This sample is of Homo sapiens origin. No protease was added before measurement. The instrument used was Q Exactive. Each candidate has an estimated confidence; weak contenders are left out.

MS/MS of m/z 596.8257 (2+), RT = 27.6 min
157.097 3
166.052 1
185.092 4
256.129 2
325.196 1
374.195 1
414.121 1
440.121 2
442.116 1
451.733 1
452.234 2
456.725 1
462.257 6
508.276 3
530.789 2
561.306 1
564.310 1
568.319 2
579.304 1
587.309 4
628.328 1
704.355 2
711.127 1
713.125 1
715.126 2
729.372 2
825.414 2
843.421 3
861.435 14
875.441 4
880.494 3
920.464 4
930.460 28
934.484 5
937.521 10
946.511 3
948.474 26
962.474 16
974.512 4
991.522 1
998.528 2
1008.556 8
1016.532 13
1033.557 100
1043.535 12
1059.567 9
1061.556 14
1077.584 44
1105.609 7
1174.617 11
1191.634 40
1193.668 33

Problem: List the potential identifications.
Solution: SPAGGEARVHVL (prob. 99%)

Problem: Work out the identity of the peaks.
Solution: 157.097 is a2 | 185.092 is b2 | 256.129 is b3 | 825.414 is b9 | 880.494 is y8 | 934.484 is a10 | 937.521 is y9 | 962.474 is b10 | 991.522 is y10-NH3 | 1008.556 is y10 | 1033.557 is a11 | 1043.535 is b11-H2O | 1061.556 is b11 | 1105.609 is y11

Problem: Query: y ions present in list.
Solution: y8, y9, y10 and y11.

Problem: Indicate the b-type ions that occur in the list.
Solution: b2, b3, b9, b10 and b11.